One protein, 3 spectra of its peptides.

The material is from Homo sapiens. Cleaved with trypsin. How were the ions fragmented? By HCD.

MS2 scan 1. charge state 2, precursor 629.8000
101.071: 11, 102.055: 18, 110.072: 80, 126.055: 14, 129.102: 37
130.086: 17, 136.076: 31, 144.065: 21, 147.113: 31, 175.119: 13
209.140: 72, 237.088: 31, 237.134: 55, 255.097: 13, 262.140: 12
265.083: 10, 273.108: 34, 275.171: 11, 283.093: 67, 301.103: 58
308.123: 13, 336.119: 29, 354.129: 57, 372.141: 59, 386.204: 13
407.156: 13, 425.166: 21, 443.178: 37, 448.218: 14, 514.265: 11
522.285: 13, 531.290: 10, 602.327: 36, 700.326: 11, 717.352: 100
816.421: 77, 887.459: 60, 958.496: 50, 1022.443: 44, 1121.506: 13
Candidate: (ac)-EEAAVDAQQQK, very high, 99%
Annotation: {"101.07": "Imm-Q", "102.06": "Imm-E", "129.10": "y1-H2O", "130.09": "y1-NH3", "144.07": "a1", "147.11": "y1", "273.11": "a2", "275.17": "y2", "283.09": "b2-H2O", "301.10": "b2", "354.13": "b3-H2O", "372.14": "b3", "386.20": "y3-NH3", "425.17": "b4-H2O", "443.18": "b4", "514.27": "y4-NH3", "531.29": "y4", "602.33": "y5", "700.33": "y6-NH3", "717.35": "y6", "816.42": "y7", "887.46": "y8", "958.50": "y9"}

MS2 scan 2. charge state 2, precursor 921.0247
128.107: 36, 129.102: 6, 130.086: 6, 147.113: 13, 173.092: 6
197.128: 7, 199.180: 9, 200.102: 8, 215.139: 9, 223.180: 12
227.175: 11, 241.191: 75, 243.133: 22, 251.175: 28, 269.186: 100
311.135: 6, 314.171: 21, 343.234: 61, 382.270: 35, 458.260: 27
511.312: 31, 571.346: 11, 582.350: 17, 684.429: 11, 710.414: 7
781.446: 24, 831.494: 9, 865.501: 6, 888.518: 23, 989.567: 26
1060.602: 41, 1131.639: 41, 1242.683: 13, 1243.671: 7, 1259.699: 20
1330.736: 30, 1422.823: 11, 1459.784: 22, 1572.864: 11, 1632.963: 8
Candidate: (ac)-LLLEAQAATGFLLDPVK, very high, 99%
Annotation: {"128.11": "a1", "129.10": "y1-H2O", "130.09": "y1-NH3", "147.11": "y1", "173.09": "int AT", "197.13": "int PV", "199.18": "int LL-CO", "200.10": "int AQ", "215.14": "int LE-CO", "227.18": "int LL", "241.19": "a2", "243.13": "int LE", "251.18": "b2-H2O", "269.19": "b2", "314.17": "int LEA", "343.23": "y3", "382.27": "b3", "458.26": "y4", "511.31": "b4", "571.35": "y5", "582.35": "b5", "684.43": "y6", "710.41": "b6", "781.45": "b7", "831.49": "y7", "888.52": "y8", "989.57": "y9", "1060.60": "y10", "1131.64": "y11", "1242.68": "y12-NH3", "1259.70": "y12", "1330.74": "y13", "1459.78": "y14", "1572.86": "y15"}

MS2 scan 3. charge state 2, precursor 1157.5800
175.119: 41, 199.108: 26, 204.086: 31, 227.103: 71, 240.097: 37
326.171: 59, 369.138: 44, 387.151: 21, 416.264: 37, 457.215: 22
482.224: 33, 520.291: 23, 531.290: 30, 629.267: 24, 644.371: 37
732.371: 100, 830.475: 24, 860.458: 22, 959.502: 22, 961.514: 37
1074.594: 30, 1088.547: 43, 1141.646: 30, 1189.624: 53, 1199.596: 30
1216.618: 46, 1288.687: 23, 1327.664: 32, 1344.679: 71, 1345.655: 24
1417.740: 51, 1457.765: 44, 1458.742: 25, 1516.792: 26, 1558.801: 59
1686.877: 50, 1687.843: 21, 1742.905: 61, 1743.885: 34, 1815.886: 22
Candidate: EQELQQTLQQEQ(deam)SVLDQLR, very high, 99%
Annotation: {"175.12": "y1", "240.10": "b2-H2O", "369.14": "b3-H2O", "387.15": "b3", "416.26": "y3", "482.22": "b4-H2O", "531.29": "y4", "644.37": "y5", "830.48": "y7", "1088.55": "y9", "1199.60": "y10-NH3", "1216.62": "y10", "1327.66": "y11-NH3", "1344.68": "y11", "1457.77": "y12", "1558.80": "y13", "1686.88": "y14"}

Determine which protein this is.
Plectin (PLEC, Q15149).